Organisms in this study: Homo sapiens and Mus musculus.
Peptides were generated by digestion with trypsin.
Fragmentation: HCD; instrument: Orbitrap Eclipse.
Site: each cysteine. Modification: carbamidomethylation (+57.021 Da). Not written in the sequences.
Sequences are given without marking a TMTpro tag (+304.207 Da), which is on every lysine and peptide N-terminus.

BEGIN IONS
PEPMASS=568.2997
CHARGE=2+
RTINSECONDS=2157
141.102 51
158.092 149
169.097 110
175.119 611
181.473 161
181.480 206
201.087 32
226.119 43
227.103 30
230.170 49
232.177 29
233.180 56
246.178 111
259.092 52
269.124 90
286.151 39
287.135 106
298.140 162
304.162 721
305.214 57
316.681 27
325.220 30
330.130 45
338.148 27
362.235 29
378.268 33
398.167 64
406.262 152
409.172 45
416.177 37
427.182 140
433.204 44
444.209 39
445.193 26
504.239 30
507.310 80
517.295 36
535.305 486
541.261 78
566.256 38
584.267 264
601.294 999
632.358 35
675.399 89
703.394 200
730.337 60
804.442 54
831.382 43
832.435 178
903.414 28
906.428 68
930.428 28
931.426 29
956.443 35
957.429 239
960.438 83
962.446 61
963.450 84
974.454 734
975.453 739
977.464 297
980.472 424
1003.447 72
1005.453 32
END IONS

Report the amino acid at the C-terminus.
The residue is arginine (R).

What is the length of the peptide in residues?
7 amino acid residues.

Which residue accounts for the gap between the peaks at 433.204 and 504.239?
Here the gap is 71.035, a match for alanine (A) with its residue mass of 71.037.

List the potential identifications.
TEPAEER
Est. probability: 99%

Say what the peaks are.
PA-CO internal	141.102
y1-NH3	158.092
PA internal	169.097
y1	175.119
AE internal	201.087
EP internal	227.103
EE internal	259.092
y2-H2O	286.151
y2-NH3	287.135
EPA internal	298.140
y2	304.162
whole tag	305.214
AEE internal	330.130
a1	378.268
b1	406.262
y3-NH3	416.177
EPAE internal	427.182
y3	433.204
y4	504.239
a2	507.310
b2-H2O	517.295
b2	535.305
y5-NH3	584.267
y5	601.294
b3	632.358
a4	675.399
b4	703.394
y6	730.337
a5	804.442
b5	832.435

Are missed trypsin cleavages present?
Zero missed sites.

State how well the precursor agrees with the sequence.
Referenced to the computed m/z of 568.2994, the error is +0.6 ppm.

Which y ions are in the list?
y1, y2, y3, y4, y5 and y6.

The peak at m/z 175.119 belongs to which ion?
You are looking at y1 at m/z 175.119, which corresponds to the last residue (R), charge 1+.